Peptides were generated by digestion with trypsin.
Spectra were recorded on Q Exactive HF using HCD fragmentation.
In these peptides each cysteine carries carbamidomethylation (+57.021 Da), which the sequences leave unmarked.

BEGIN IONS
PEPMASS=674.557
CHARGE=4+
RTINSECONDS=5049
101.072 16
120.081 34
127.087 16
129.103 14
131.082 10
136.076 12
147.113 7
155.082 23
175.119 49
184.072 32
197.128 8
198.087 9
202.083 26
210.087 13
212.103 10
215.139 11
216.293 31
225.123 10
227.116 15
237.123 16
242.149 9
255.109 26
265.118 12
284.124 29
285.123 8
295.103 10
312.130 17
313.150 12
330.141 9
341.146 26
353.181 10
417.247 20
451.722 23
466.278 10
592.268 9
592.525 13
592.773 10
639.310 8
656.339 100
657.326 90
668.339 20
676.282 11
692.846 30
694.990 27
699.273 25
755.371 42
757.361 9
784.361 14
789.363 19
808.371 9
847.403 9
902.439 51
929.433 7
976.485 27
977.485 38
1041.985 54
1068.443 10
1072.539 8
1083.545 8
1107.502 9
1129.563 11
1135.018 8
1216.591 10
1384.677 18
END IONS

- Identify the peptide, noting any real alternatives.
  1) GGSAGPGEPEYGHDPASGGIFSSDYKR [confident]

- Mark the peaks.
  Imm-F: 120.081
int GP-CO: 127.087
Imm-Y: 136.076
int GP: 155.082
y1: 175.119
b3-H2O: 184.072
b3: 202.083
int GPG: 212.103
b4-H2O: 255.109
int PGE: 284.124
b5-H2O: 312.130
int SAGP: 313.150
b5: 330.141
int GPGE: 341.146
y7^2: 451.722
y3: 466.278
y5: 668.339
y13^2: 692.846
y19^3: 694.990
int PEYGHD: 699.273
y6: 755.371
y22^3: 789.363
y23^3: 808.371
y16^2: 847.403
y7: 902.439
y19^2: 1041.985
y9: 1072.539
y10: 1129.563
y21^2: 1135.018
y11: 1216.591
y13: 1384.677

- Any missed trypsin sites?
  The number of missed sites is 1: after K26.